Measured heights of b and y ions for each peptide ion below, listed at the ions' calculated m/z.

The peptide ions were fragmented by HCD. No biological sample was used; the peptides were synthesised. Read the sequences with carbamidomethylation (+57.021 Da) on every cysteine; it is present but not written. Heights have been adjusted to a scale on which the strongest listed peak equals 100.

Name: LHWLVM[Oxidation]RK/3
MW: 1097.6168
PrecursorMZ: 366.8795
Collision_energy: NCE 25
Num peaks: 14
147.113 3 y1
225.628 2 y3++
251.150 87 b2
275.163 5 y4++
303.214 5 y2
331.705 13 y5++
424.744 100 y6++
437.230 43 b3
450.249 38 y3
493.274 95 y7++
549.318 45 y4
550.314 33 b4
662.402 32 y5
848.481 10 y6

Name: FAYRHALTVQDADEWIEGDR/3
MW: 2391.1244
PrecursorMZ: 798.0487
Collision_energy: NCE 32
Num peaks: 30
175.119 61 y1
219.113 15 b2
338.172 17 b5++
347.167 50 y3
373.690 56 b6++
430.232 67 b7++
476.210 56 y4
480.756 76 b8++
530.290 24 b9++
589.294 80 y5
594.320 22 b10++
651.833 69 b11++
675.336 22 b5
687.352 11 b12++
744.865 37 b13++
746.373 52 b6
775.373 78 y6
809.386 41 b14++
859.457 61 b7
902.426 17 b15++
904.416 56 y7
960.505 35 b8
1019.443 80 y8
1059.573 52 b9
1090.480 59 y9
1205.507 100 y10
1333.566 63 y11
1432.634 15 y12
1488.723 11 b13
1533.682 17 y13

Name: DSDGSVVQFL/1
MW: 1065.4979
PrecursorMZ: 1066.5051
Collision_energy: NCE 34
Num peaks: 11
132.102 55 y1
203.066 45 b2
279.170 57 y2
318.093 26 b3
375.115 69 b4
407.229 14 y3
462.147 100 b5
561.215 100 b6
660.284 43 b7
788.342 7 b8
935.411 10 b9

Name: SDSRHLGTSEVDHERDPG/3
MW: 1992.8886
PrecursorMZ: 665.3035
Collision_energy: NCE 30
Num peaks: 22
173.092 67 y2
355.664 83 y6++
377.186 33 b7++
413.178 33 y7++
427.709 33 b8++
462.712 50 y8++
471.225 17 b9++
527.233 17 y9++
535.747 100 b10++
573.263 50 y5
583.258 33 b5
585.281 33 b11++
642.794 83 b12++
649.784 33 y12++
710.322 83 y6
711.324 17 b13++
825.349 83 y7
911.409 67 b16++
924.417 50 y8
1053.460 17 y9
1070.486 33 b10
1284.582 33 b12

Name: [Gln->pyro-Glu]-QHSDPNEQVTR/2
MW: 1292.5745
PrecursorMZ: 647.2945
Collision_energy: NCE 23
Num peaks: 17
175.119 8 y1
249.098 42 b2
276.167 12 y2
336.130 22 b3
375.235 9 y3
451.157 91 b4
503.294 13 y4
632.336 8 y5
662.253 5 b6
746.379 6 y6
791.295 10 b7
843.432 100 y7
919.354 5 b8
958.459 18 y8
1018.422 8 b9
1045.491 42 y9
1119.470 4 b10

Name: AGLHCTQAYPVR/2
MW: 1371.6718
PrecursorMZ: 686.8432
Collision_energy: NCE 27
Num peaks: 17
175.119 15 y1
242.150 6 b3
371.240 37 y3
379.209 26 b4
534.303 17 y4
539.240 13 b5
566.272 100 y9++
605.341 10 y5
622.814 17 y10++
640.287 7 b6
651.325 8 y11++
733.399 16 y6
834.447 35 y7
839.383 15 b8
994.477 71 y8
1002.446 26 b9
1131.536 11 y9

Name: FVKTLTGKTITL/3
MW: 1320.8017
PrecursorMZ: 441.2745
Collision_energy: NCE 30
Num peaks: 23
132.102 100 y1
233.150 42 y2
247.144 29 b2
345.713 4 b6++
367.226 3 y7++
375.239 9 b3
438.271 3 b8++
476.287 21 b4
488.795 17 b9++
538.340 13 y10++
545.337 9 b10++
575.376 4 y5
587.874 8 y11++
589.371 13 b5
595.861 7 b11++
632.398 26 y6
690.419 6 b6
733.445 14 y7
747.440 4 b7
846.529 3 y8
875.535 5 b8
947.577 4 y9
976.583 6 b9

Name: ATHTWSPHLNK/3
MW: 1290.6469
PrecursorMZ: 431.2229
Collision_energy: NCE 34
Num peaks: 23
147.113 72 y1
173.092 21 b2
256.153 15 y4++
261.156 75 y2
304.679 43 y5++
310.151 28 b3
374.240 83 y3
391.185 3 b7++
411.199 26 b4
441.235 6 y7++
459.714 18 b8++
491.759 7 y8++
511.299 86 y4
516.257 4 b9++
560.288 10 y9++
597.278 7 b5
608.352 100 y5
684.310 17 b6
695.383 67 y6
781.363 4 b7
881.463 15 y7
918.422 4 b8
982.510 13 y8

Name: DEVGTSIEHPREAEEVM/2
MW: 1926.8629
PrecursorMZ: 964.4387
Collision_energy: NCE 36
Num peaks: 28
150.058 11 y1
245.077 100 b2
249.127 8 y2
344.145 17 b3
401.167 11 b4
502.214 6 b5
549.256 2 y9++
589.246 3 b6
670.319 1 y11++
675.818 2 b12++
702.330 2 b7
711.336 2 b13++
713.835 2 y12++
764.359 2 y13++
775.858 6 b14++
792.870 5 y14++
831.373 6 b8
840.379 16 b15++
842.404 3 y15++
863.393 4 y7
889.913 4 b16++
906.925 1 y16++
960.445 48 y8
968.432 6 b9
1097.504 21 y9
1226.547 13 y10
1339.631 3 y11
1426.663 1 y12

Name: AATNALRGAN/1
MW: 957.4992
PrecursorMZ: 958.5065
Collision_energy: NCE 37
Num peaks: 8
133.061 10 y1
143.081 15 b2
244.129 19 b3
358.172 44 b4
429.209 100 b5
542.293 11 b6
698.394 34 b7
755.416 13 b8